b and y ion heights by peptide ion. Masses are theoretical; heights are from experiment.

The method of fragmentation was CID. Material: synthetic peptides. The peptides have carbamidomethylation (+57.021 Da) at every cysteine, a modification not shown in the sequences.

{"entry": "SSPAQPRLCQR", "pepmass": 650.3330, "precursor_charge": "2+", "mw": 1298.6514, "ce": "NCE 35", "mz_array": [272.124, 303.178, 343.161, 362.690, 366.700, 415.227, 463.208, 471.220, 479.256, 499.248, 514.775, 563.277, 563.301, 568.273, 576.292, 606.817, 724.374, 732.393, 829.446, 837.458, 957.505, 997.488, 1028.542, 1125.547, 1125.595], "intensity_array": [3, 5, 9, 1, 2, 19, 16, 8, 9, 3, 4, 100, 100, 3, 30, 13, 14, 2, 16, 6, 1, 8, 1, 36, 36], "label": ["b3", "y2", "b4", "b7^2", "y5^2", "y6^2", "y3", "b5", "y7^2", "b9^2", "y8^2", "b10^2", "y9^2", "b6", "y4", "y10^2", "b7", "y5", "y6", "b8", "y7", "b9", "y8", "b10", "y9"]}

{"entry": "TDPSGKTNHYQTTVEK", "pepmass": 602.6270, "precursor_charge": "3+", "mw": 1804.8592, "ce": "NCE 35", "mz_array": [188.116, 217.082, 238.639, 276.155, 289.163, 314.135, 344.169, 353.193, 375.224, 401.167, 401.190, 434.724, 458.188, 469.720, 476.271, 503.254, 551.252, 560.275, 577.319, 586.283, 674.846, 687.331, 703.357, 705.378, 716.329, 746.873, 765.863, 795.400, 801.374, 830.384, 868.441, 938.433, 1005.500, 1101.496, 1119.543, 1220.591], "intensity_array": [1, 6, 1, 1, 1, 1, 1, 1, 1, 1, 1, 1, 1, 1, 1, 3, 4, 2, 4, 6, 1, 1, 5, 4, 1, 10, 1, 100, 1, 7, 4, 1, 1, 1, 1, 1], "label": ["y3^2", "b2", "y4^2", "y2", "y5^2", "b3", "b7^2", "y6^2", "y3", "b4", "b8^2", "y7^2", "b5", "b9^2", "y4", "y8^2", "b10^2", "y9^2", "y5", "b6", "y11^2", "b7", "y12^2", "y6", "b13^2", "y13^2", "b14^2", "y14^2", "b8", "b15^2", "y7", "b9", "y8", "b10", "y9", "y10"]}

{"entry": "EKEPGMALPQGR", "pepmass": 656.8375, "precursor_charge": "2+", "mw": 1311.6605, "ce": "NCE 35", "mz_array": [232.140, 258.145, 321.190, 360.199, 372.173, 386.710, 387.187, 415.221, 457.252, 463.747, 477.242, 484.240, 528.269, 541.262, 541.271, 569.782, 570.336, 592.316, 641.373, 672.302, 743.339, 772.413, 829.435, 856.423, 926.488, 953.476, 1055.530, 1081.535, 1138.556, 1183.625], "intensity_array": [1, 5, 2, 1, 1, 2, 35, 1, 37, 8, 1, 1, 5, 2, 2, 1, 17, 11, 14, 2, 3, 4, 4, 8, 100, 1, 17, 1, 1, 1], "label": ["y2", "b2", "y6^2", "y3", "b7^2", "y7^2", "b3", "y8^2", "y4", "y9^2", "b9^2", "b4", "y10^2", "b5", "b10^2", "b11^2", "y5", "y11^2", "y6", "b6", "b7", "y7", "y8", "b8", "y9", "b9", "y10", "b10", "b11", "y11"]}

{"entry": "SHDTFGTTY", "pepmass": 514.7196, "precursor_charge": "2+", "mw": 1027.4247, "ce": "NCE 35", "mz_array": [182.081, 221.090, 225.098, 283.129, 323.135, 340.125, 384.177, 424.183, 441.173, 441.198, 471.204, 588.241, 588.266, 645.263, 689.314, 746.310, 804.341, 847.358, 941.400], "intensity_array": [38, 1, 3, 50, 1, 2, 5, 19, 16, 16, 1, 25, 25, 10, 1, 68, 3, 100, 1], "label": ["y1", "b4^2", "b2", "y2", "b6^2", "b3", "y3", "b8^2", "b4", "y4", "y8^2", "b5", "y5", "b6", "y6", "b7", "y7", "b8", "y8"]}

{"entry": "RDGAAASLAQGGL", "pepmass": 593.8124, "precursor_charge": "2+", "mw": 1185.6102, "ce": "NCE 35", "mz_array": [189.123, 246.145, 272.135, 315.154, 329.157, 371.696, 374.203, 400.194, 407.214, 445.241, 471.231, 471.244, 499.754, 528.265, 542.268, 558.325, 629.300, 645.357, 716.394, 742.384, 787.431, 813.421, 858.468, 915.489, 941.480, 998.501, 1055.523], "intensity_array": [4, 24, 2, 2, 2, 8, 38, 19, 19, 58, 34, 34, 38, 100, 64, 29, 32, 50, 20, 78, 9, 99, 3, 3, 88, 11, 11], "label": ["y2", "y3", "b2", "b7^2", "b3", "b8^2", "y4", "b4", "b9^2", "y5", "b5", "b10^2", "b11^2", "b12^2", "b6", "y6", "b7", "y7", "y8", "b8", "y9", "b9", "y10", "y11", "b10", "b11", "b12"]}

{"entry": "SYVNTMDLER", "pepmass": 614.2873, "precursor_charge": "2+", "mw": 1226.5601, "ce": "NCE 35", "mz_array": [175.119, 251.103, 304.162, 332.160, 350.171, 417.246, 439.705, 464.214, 489.240, 532.273, 565.262, 570.771, 663.313, 696.302, 764.361, 811.329, 878.404, 924.413, 977.472, 1053.456, 1140.535], "intensity_array": [1, 43, 7, 1, 23, 9, 1, 9, 32, 29, 15, 6, 40, 9, 33, 5, 100, 4, 80, 7, 1], "label": ["y1", "b2", "y2", "y5^2", "b3", "y3", "y7^2", "b4", "y8^2", "y4", "b5", "y9^2", "y5", "b6", "y6", "b7", "y7", "b8", "y8", "b9", "y9"]}

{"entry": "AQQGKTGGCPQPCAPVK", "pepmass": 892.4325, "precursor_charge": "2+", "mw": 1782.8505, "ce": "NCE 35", "mz_array": [328.162, 343.234, 385.183, 414.271, 448.737, 493.230, 513.278, 528.752, 557.259, 557.263, 574.302, 585.773, 605.785, 614.326, 636.297, 671.347, 671.354, 685.801, 700.345, 721.319, 728.855, 769.846, 792.885, 799.413, 819.380, 896.466, 985.452, 1056.496, 1113.511, 1113.518, 1170.539, 1210.563, 1271.587, 1370.594, 1441.631, 1456.703, 1584.762], "intensity_array": [1, 19, 5, 15, 1, 1, 7, 6, 5, 5, 30, 7, 1, 17, 1, 100, 100, 1, 23, 4, 26, 4, 16, 48, 25, 10, 3, 18, 77, 77, 57, 1, 87, 4, 36, 27, 5], "label": ["b3", "y3", "b4", "y4", "y8^2", "b10^2", "b5", "y9^2", "b11^2", "y10^2", "y5", "y11^2", "b12^2", "b6", "y12^2", "b7", "y6", "b13^2", "y13^2", "b14^2", "y14^2", "b15^2", "y15^2", "y7", "b16^2", "y8", "b10", "y9", "b11", "y10", "y11", "b12", "y12", "b13", "b14", "y14", "y15"]}

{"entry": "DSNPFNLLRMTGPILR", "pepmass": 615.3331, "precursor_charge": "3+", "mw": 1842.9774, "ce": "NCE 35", "mz_array": [175.119, 201.147, 203.066, 249.674, 278.184, 288.203, 317.109, 394.228, 401.287, 414.162, 472.279, 498.340, 528.821, 529.275, 555.361, 561.230, 585.363, 594.795, 642.384, 645.319, 656.409, 673.830, 675.273, 715.919, 722.356, 764.445, 778.898, 787.449, 788.357, 821.466, 835.440, 864.983, 901.441, 943.551, 1056.635, 1057.542, 1169.719, 1188.583, 1289.631, 1346.652], "intensity_array": [1, 1, 1, 1, 1, 1, 2, 1, 1, 2, 7, 14, 5, 14, 20, 2, 5, 6, 4, 17, 6, 10, 3, 6, 1, 100, 1, 7, 4, 17, 1, 1, 1, 1, 1, 1, 1, 1, 1, 1], "label": ["y1", "y3^2", "b2", "y4^2", "y5^2", "y2", "b3", "y7^2", "y3", "b4", "y8^2", "y4", "y9^2", "b9^2", "y5", "b5", "y10^2", "b10^2", "y11^2", "b11^2", "y6", "b12^2", "b6", "y12^2", "b13^2", "y13^2", "b14^2", "y7", "b7", "y14^2", "b15^2", "y15^2", "b8", "y8", "y9", "b9", "y10", "b10", "b11", "b12"]}

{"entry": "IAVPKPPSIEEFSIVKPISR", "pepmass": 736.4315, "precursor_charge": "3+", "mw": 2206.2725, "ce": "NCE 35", "mz_array": [236.648, 255.176, 262.151, 284.197, 303.702, 350.229, 352.229, 375.235, 381.250, 450.287, 452.287, 472.288, 509.345, 523.821, 581.329, 588.343, 600.383, 606.397, 652.864, 698.380, 699.451, 703.450, 709.406, 752.922, 790.482, 801.448, 804.456, 812.535, 849.975, 868.503, 899.567, 903.566, 914.022, 962.549, 973.572, 1012.083, 1032.609, 1046.636, 1047.602, 1161.651, 1175.678, 1304.721, 1308.720, 1395.752, 1417.805, 1504.837, 1508.836, 1601.890, 1607.904, 1698.943], "intensity_array": [1, 1, 1, 2, 1, 1, 1, 1, 1, 2, 1, 10, 1, 4, 2, 2, 7, 2, 3, 3, 15, 3, 5, 1, 1, 4, 2, 3, 100, 1, 4, 2, 4, 57, 1, 5, 1, 2, 3, 2, 1, 1, 1, 1, 1, 1, 1, 1, 1, 1], "label": ["y4^2", "b5^2", "y2", "b3", "b6^2", "y6^2", "b7^2", "y3", "b4", "y8^2", "b9^2", "y4", "b5", "y9^2", "b11^2", "y10^2", "y5", "b6", "y11^2", "b13^2", "y6", "b7", "y12^2", "y13^2", "b8", "y14^2", "b15^2", "y7", "y15^2", "b16^2", "y8", "b9", "y16^2", "y17^2", "b18^2", "y18^2", "b10", "y9", "y19^2", "b11", "y10", "y11", "b12", "b13", "y12", "y13", "b14", "y14", "b15", "y15"]}

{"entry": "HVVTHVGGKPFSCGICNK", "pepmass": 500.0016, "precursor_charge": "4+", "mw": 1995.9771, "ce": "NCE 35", "mz_array": [147.113, 192.108, 211.097, 225.131, 237.135, 244.138, 261.156, 263.145, 287.658, 296.150, 305.843, 336.203, 337.193, 338.194, 365.703, 376.165, 387.217, 394.214, 404.195, 416.228, 421.186, 423.202, 437.251, 458.262, 469.571, 475.232, 488.579, 506.788, 520.919, 526.273, 534.270, 541.742, 554.601, 574.310, 579.617, 580.322, 587.624, 591.292, 605.789, 617.631, 620.647, 623.838, 634.300, 662.810, 673.378, 703.854, 712.345, 730.399, 732.364, 751.323, 780.874, 787.421, 788.906, 831.398, 838.355, 868.922, 915.516, 925.943, 930.466, 985.423, 1012.569, 1082.476, 1324.614, 1463.721], "intensity_array": [1, 1, 1, 1, 11, 1, 2, 1, 41, 1, 1, 2, 17, 3, 3, 2, 3, 1, 2, 2, 7, 1, 8, 4, 6, 13, 5, 1, 5, 5, 3, 7, 4, 25, 3, 4, 10, 9, 3, 1, 24, 5, 7, 100, 2, 3, 45, 1, 5, 4, 2, 1, 6, 1, 4, 1, 1, 1, 1, 1, 1, 11, 1, 1], "label": ["y1", "b5^3", "y3^2", "b6^3", "b2", "b7^3", "y2", "b8^3", "b5^2", "y5^2", "b9^3", "b3", "b6^2", "b10^3", "b7^2", "y6^2", "b11^3", "b8^2", "y10^3", "b12^3", "y3", "y11^3", "b4", "b9^2", "b13^3", "y13^3", "b14^3", "b10^2", "y14^3", "b15^3", "y4", "y9^2", "y15^3", "b5", "b16^3", "b11^2", "y16^3", "y5", "y10^2", "b17^3", "y17^3", "b12^2", "y11^2", "y12^2", "b6", "b13^2", "y13^2", "b7", "b14^2", "y6", "y14^2", "b8", "b15^2", "y15^2", "y7", "b16^2", "b9", "b17^2", "y17^2", "y8", "b10", "y9", "y12", "b14"]}

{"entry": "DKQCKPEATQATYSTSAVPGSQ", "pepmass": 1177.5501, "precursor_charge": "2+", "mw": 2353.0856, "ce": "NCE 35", "mz_array": [372.188, 388.183, 487.251, 532.218, 558.288, 629.298, 645.320, 660.313, 679.822, 746.368, 757.366, 761.354, 804.870, 833.400, 855.394, 886.409, 898.910, 934.428, 957.446, 983.962, 991.960, 996.463, 1032.489, 1055.989, 1058.494, 1061.000, 1097.511, 1104.516, 1120.037, 1168.548, 1186.552, 1257.589, 1296.607, 1358.637, 1397.654, 1468.691, 1521.700, 1608.732, 1694.787, 1709.780, 1796.812, 1822.882, 1867.849, 1966.917, 1982.912], "intensity_array": [1, 37, 5, 1, 1, 1, 1, 8, 1, 1, 1, 1, 1, 2, 1, 4, 1, 3, 6, 23, 1, 1, 2, 1, 5, 2, 1, 10, 13, 1, 3, 7, 1, 7, 1, 1, 12, 4, 6, 3, 3, 1, 8, 100, 1], "label": ["b3", "y4", "y5", "b4", "y6", "b11^2", "y7", "b5", "b12^2", "y8", "b6", "b13^2", "b14^2", "y9", "b15^2", "b7", "b16^2", "b17^2", "b8", "b18^2", "y19^2", "y10", "b19^2", "y20^2", "b9", "b20^2", "y11", "b21^2", "y21^2", "y12", "b10", "b11", "y13", "b12", "y14", "y15", "b13", "b14", "y17", "b15", "b16", "y18", "b17", "b18", "y19"]}